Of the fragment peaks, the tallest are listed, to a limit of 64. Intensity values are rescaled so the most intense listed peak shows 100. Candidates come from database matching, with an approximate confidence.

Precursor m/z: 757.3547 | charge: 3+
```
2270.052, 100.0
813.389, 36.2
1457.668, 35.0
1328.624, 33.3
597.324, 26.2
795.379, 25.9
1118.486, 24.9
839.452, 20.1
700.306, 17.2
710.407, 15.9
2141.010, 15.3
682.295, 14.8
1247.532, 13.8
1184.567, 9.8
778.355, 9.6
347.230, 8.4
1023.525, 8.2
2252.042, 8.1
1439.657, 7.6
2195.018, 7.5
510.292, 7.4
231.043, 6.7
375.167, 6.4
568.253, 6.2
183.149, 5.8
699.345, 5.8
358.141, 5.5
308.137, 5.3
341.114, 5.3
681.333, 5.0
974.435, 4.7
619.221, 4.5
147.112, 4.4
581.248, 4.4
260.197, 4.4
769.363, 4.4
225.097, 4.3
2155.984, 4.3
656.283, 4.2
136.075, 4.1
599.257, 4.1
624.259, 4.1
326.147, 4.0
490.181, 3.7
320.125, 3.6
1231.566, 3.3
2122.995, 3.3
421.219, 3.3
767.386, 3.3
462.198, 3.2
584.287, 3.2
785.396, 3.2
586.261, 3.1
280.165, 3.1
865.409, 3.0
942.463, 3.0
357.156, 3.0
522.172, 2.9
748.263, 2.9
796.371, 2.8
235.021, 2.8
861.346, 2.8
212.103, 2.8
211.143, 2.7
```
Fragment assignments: 147.112 y1 +K, 260.197 y2 +L, 347.230 y3 +S, 510.292 y4 +Y, 597.324 y5 +S, 710.407 y6 +I, 839.452 y7 +E, 1247.532 y8 +C(gsh), 1457.668 y10 +PI, 2155.984 y16, 212.103 b2 +NP, 375.167 b3 +Y, 462.198 b4 +S, 599.257 b5 +H, 700.306 b6 +T, 813.389 b7 +I, 1023.525 b9 +PI, 1439.657 y10-H2O, 357.156 b3-H2O, 358.141 b3-NH3, 581.248 b5-H2O, 682.295 b6-H2O, 795.379 b7-H2O, 796.371 b7-NH3, 785.396 a7, 2270.052 precursor, 183.149 internal IP-CO, 211.143 internal IP, 225.097 internal SH, 308.137 internal SHT-H2O, 326.147 internal SHT, 522.172 internal IC(gsh), 586.261 internal PYSHT, 619.221 internal PIC(gsh), 699.345 internal PYSHTI, 748.263 internal PIC(gsh)E, 861.346 internal PIC(gsh)EI, 136.075 immonium Y
Best hit: NPYSHTIPIC(gsh)EISYSLK
ID confidence: 90%
Could also be: n/a
Molecular formula: C99H152N24O33S2
Calculated monoisotopic mass: 2269.0395 Da
Bond coverage: 15 of 16
Stretches of unproven order: P8-I9

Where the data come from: The sample: organism: Hordeum vulgare; strain: Golden Promise; material: embryo; extract: phosphopeptide enrichment (HAMMOC, titania). The protease here was trypsin. Measured on TripleTOF 5600.